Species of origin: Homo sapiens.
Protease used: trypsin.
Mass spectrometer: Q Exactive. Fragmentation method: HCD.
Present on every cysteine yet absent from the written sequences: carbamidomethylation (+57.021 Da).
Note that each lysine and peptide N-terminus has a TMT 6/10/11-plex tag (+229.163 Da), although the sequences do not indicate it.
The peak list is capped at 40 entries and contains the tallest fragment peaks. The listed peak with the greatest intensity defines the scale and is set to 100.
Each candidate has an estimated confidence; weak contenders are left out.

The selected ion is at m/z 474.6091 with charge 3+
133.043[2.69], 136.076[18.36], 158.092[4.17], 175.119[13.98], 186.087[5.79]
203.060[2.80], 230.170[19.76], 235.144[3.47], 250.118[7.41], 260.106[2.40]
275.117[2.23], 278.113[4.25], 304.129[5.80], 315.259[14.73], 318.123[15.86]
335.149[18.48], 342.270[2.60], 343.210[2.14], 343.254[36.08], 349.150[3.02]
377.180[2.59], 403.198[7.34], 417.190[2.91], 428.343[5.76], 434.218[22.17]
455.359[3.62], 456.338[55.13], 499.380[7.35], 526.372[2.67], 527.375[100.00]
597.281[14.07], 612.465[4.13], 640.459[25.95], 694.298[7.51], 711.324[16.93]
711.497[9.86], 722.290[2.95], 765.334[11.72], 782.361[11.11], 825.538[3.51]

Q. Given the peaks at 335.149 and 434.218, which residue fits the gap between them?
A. The gap is 99.069, which matches valine (V), residue mass 99.068.

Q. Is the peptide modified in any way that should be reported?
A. No reportable modification.

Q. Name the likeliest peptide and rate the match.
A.
- IIAIANYVCR	firm

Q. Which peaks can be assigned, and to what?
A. 133.04 imm. C(cam); 136.08 imm. Y; 158.09 y1-17; 175.12 y1; 186.09 internal AN; 230.17 cleaved tag; 250.12 internal NY-28; 260.11 internal VC; 278.11 internal NY; 315.26 a1; 318.12 y2-17; 335.15 y2; 343.25 b1; 349.15 internal ANY; 377.18 internal NYV; 417.19 y3-17; 428.34 a2; 434.22 y3; 456.34 b2; 499.38 a3; 527.38 b3; 597.28 y4; 612.47 a4; 640.46 b4; 694.30 y5-17; 711.32 y5; 711.50 b5; 765.33 y6-17; 782.36 y6; 825.54 b6

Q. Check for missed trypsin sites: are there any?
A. Zero missed sites.